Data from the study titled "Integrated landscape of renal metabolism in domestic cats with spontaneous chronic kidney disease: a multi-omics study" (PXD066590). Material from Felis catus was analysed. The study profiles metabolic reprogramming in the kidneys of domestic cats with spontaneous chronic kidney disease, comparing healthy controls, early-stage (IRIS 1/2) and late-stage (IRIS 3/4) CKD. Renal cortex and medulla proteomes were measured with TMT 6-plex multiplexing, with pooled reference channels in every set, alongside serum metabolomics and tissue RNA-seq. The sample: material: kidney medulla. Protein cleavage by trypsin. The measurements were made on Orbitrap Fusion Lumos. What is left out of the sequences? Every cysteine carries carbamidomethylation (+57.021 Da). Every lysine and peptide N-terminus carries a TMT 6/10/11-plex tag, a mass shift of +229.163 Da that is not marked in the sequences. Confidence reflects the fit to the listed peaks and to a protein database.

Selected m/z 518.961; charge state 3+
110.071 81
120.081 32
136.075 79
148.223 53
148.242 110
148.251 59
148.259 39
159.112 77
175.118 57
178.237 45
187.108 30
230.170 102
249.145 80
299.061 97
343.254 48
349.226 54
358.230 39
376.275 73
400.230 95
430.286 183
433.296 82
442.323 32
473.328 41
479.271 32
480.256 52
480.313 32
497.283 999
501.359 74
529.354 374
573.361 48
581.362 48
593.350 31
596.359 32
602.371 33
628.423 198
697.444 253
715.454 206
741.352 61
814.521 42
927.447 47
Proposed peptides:
1. LSVVSVEDPPQR | very high
Mods: only the fixed ones
Formula: C65[13C]4H116N17[15N]O22
Calculated monoisotopic mass: 1553.8616 Da
Source protein: Electron transfer flavoprotein subunit beta (Etfb, M3VZA6)
Organism: Felis catus
Labelled peaks:
| m/z | ion |
|---|---|
| 159.112 | SV-CO internal |
| 175.118 | y1 |
| 187.108 | SV internal |
| 230.170 | whole tag |
| 249.145 | y4^2 |
| 343.254 | b1 |
| 400.230 | y3 |
| 430.286 | b2 |
| 479.271 | y4-H2O |
| 480.256 | y4-NH3 |
| 497.283 | y4 |
| 501.359 | a3 |
| 529.354 | b3 |
| 628.423 | b4 |
| 697.444 | b5-H2O |
| 715.454 | b5 |
| 741.352 | y6 |
| 814.521 | b6 |
| 927.447 | y8 |